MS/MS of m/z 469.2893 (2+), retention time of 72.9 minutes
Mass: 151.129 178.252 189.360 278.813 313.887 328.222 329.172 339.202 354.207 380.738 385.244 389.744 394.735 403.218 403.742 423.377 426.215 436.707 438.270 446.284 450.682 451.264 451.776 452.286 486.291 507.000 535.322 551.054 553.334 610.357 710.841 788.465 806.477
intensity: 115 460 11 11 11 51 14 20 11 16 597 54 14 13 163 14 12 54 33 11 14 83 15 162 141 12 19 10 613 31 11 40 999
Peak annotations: 328.222 y_3 +PVL; 385.244 y_4 +G; 486.291 y_5 +T; 339.202 b_3 +LPQ; 452.286 b_4 +L; 553.334 b_5 +T; 610.357 b_6 +G; 806.477 b_8 +PV; 535.322 b_5-H2O; 788.465 b_8-H2O
ID: LPQLTGPVL
Chance of being right: 99%
Modified residues: none
Chemical formula: C44H76N10O12
Calculated mass: 936.5644 Da
Bond coverage: 5 of 8
Order not fixed by the main ion series: L1-Q3, P7-V8

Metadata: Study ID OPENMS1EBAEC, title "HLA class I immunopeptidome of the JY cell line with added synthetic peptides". The origin of the sample is Homo sapiens. Conditions of this sample: strain: JY cell line. Prep note: protease digestion skipped. Precursors were fragmented using CID.